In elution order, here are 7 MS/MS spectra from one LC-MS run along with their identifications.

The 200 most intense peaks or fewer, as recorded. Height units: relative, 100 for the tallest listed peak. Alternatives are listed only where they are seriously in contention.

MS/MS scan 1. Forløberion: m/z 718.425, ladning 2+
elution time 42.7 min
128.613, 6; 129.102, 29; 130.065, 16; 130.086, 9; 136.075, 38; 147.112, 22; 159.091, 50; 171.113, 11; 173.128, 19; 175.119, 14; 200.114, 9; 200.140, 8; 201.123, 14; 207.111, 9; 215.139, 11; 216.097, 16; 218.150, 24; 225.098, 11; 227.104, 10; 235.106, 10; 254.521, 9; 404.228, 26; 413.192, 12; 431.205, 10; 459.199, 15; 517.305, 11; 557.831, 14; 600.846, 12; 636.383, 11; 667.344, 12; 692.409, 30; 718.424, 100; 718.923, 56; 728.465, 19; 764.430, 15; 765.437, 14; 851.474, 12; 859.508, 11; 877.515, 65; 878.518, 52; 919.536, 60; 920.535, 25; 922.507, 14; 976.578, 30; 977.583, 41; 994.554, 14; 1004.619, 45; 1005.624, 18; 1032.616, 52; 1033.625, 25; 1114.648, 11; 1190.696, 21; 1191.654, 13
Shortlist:
  RPVPLEINIWAK (0.90)
Modifications: none
Bonds covered: 5 of 11
Observed mass: 1434.835 Da
Ion assignments: 129.102 (y1-H2O), 130.086 (y1-NH3), 147.112 (y1), 159.091 (immonium W), 200.140 (y2-H2O), 201.123 (y2-NH3), 218.150 (y2), 404.228 (y3), 517.305 (y4), 600.846 (b10-H2O²⁺), 692.409 (b6), 718.424 (p²⁺), 718.923 (p²⁺ 13C), 919.536 (b8), 920.535 (b8 13C), 1004.619 (a9), 1005.624 (a9 13C), 1032.616 (b9), 1033.625 (b9 13C)

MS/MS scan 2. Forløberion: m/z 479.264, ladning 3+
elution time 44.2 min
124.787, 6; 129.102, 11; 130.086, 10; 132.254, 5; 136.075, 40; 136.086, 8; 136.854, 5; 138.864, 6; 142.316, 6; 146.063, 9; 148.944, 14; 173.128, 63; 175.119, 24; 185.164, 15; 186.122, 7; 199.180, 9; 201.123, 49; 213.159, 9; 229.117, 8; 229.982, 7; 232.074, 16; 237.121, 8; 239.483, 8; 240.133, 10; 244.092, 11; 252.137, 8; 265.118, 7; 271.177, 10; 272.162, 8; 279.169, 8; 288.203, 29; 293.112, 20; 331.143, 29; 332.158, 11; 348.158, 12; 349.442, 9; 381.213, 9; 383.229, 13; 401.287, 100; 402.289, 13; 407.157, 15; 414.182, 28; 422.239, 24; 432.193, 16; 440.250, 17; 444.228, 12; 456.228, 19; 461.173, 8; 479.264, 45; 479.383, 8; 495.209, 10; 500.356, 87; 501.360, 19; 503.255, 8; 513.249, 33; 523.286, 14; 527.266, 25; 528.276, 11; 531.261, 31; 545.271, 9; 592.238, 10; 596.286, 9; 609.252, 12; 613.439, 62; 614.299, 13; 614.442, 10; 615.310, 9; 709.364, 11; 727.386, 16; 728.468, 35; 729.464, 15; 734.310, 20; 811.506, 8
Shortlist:
  TTYENVDLVLIR (0.99)
Modifications: none
Bonds covered: 8 of 11
Observed mass: 1434.770 Da
Ion assignments: 136.075 (immonium Y), 175.119 (y1), 271.177 (y2-NH3), 288.203 (y2), 348.158 (b3-H2O), 401.287 (y3), 402.289 (y3 13C), 407.157 (internal YEN), 479.264 (p³⁺), 495.209 (b4), 500.356 (y4), 501.360 (y4 13C), 609.252 (b5), 613.439 (y5), 614.442 (y5 13C), 728.468 (y6)

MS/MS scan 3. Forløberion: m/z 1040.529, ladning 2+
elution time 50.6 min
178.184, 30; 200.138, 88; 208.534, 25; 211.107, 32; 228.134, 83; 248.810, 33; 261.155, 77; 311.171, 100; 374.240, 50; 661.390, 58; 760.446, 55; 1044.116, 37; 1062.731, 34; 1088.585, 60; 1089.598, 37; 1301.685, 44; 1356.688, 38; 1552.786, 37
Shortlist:
  NLTYGTENVNDVVSSLINK (0.90)
Modifications: none
Bonds covered: 7 of 18
Observed mass: 2079.043 Da
Ion assignments: 200.138 (a2), 211.107 (b2-NH3), 228.134 (b2), 261.155 (y2), 311.171 (b3-H2O), 374.240 (y3), 661.390 (y6), 760.446 (y7), 1088.585 (y10), 1089.598 (y10 13C), 1301.685 (y12)

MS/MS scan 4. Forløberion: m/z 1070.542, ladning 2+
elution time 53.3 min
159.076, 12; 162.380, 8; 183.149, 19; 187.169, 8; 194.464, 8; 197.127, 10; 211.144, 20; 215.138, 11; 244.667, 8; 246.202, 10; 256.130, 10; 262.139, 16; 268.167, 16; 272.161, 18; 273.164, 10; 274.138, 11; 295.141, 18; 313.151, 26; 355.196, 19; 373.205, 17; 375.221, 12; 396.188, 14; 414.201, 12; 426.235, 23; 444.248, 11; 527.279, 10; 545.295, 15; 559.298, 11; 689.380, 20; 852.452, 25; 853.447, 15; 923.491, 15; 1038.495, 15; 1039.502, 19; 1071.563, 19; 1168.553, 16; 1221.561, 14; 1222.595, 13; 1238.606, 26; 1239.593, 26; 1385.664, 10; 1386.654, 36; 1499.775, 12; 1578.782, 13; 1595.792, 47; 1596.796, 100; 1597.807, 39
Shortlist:
  SAITATPLFAEDAYSNLLDK (0.99)
Modifications: none
Bonds covered: 13 of 19
Observed mass: 2139.069 Da
Ion assignments: 159.076 (b2), 183.149 (internal PL-CO), 197.127 (internal IT-H2O), 211.144 (internal PL), 215.138 (internal IT), 256.130 (internal TAT-H2O), 262.139 (y2), 272.161 (b3), 274.138 (internal TAT), 355.196 (b4-H2O), 373.205 (b4), 375.221 (y3), 426.235 (b5-H2O), 444.248 (b5), 527.279 (b6-H2O), 545.295 (b6), 689.380 (y6), 852.452 (y7), 853.447 (y7 13C), 923.491 (y8), 1038.495 (y9), 1221.561 (y11-NH3), 1238.606 (y11), 1385.664 (y12), 1578.782 (y14-NH3), 1595.792 (y14)

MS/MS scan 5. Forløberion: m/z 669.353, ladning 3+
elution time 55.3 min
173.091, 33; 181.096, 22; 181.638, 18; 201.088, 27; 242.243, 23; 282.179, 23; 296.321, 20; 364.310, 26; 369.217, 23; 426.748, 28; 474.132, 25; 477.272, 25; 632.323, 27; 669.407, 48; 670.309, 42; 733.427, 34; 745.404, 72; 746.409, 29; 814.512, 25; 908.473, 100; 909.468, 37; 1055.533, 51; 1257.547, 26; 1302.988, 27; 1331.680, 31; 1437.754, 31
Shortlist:
  AEPTVAPALTFYLENEIK (0.90)
Modifications: none
Bonds covered: 6 of 17
Observed mass: 2005.037 Da
Ion assignments: 173.091 (a2), 201.088 (b2), 282.179 (internal PAL), 632.323 (y5), 745.404 (y6), 746.409 (y6 13C), 908.473 (y7), 1055.533 (y8), 1437.754 (y12)

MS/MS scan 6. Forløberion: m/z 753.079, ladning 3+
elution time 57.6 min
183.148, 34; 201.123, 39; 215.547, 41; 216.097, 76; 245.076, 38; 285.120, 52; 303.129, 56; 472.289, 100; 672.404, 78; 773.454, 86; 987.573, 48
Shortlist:
  TNSIISLDPLSETLTSIPISR (0.90)
Modifications: none
Bonds covered: 6 of 20
Observed mass: 2256.215 Da
Ion assignments: 201.123 (internal SI), 216.097 (b2), 285.120 (b3-H2O), 303.129 (b3), 472.289 (y4), 672.404 (y6), 773.454 (y7), 987.573 (y9)

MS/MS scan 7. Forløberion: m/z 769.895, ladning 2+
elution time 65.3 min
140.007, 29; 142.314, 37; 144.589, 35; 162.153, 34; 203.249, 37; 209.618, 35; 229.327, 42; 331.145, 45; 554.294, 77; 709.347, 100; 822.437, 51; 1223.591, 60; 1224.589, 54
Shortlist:
  TTIC[Carbamidomethyl]QLLAQFMGR (0.90)
Modifications: carbamidomethylation on C4
Bonds covered: 3 of 12
Observed mass: 1537.775 Da
Ion assignments: 709.347 (y6), 822.437 (y7), 1223.591 (y10), 1224.589 (y10 13C)

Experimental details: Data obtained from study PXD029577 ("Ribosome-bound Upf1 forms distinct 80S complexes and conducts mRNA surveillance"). Sampled organism(s): Saccharomyces cerevisiae. Digestion protease: trypsin.